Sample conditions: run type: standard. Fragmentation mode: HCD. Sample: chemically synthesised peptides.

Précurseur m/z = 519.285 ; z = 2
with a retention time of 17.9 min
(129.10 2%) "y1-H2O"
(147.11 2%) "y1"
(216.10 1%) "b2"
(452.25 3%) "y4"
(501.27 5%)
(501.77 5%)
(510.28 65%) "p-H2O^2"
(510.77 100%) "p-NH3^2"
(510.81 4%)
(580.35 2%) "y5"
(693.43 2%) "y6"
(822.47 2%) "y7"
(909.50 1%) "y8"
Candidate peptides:
* QSELKGTFK - very high, 99%
PTMs: none
Monoisotopic mass: 1036.5553 Da
Intensity explained: 93%
Neutral mass: 1036.555 Da
Order not shown by the fragments: G6-F8